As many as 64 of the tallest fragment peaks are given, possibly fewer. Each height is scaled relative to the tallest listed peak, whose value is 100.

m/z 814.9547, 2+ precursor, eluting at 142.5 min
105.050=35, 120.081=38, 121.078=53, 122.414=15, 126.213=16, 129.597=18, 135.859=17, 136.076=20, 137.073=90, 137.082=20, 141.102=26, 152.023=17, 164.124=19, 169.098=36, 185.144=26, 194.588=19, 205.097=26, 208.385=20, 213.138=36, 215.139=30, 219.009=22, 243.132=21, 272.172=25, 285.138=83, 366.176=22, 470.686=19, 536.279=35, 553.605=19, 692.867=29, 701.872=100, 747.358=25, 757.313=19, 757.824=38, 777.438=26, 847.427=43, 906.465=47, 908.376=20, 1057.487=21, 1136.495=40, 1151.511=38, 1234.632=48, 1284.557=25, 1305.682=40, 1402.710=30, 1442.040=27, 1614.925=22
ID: LLPAGGTIEQIYTPR, 99%
Modifications: none | Calculated mass: 1627.8934 Da | Error: +0.9 ppm | Share of listed intensity explained: 27% | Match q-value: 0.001 | Protein match: Lipoxygenase (LOC112292633, A9U1H4) | Position in protein: 630-644 | Species: Physcomitrium patens | Residues whose order the peaks leave open: G5-I8, Q10-I11, Y12-T13, P14-R15
Assigned peaks: [(272.17, "y2"), (536.28, "y4"), (777.44, "y6"), (906.47, "y7"), (1234.63, "y11"), (1305.68, "y12"), (1402.71, "y13"), (701.87, "y13 2+"), (692.87, "y13-H2O 2+"), (136.08, "imm Y")]

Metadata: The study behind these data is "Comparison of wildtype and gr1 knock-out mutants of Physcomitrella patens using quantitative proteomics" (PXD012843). Sample organism: Physcomitrium patens. Sample conditions: material: protonema; treatment: high light; time: 1 h; mixed genotypes: wild type background (plastid roGFP2 sensor line) and gr1 knockout. Protease used: trypsin. Fragmentation was carried out by HCD, with Q Exactive as the instrument.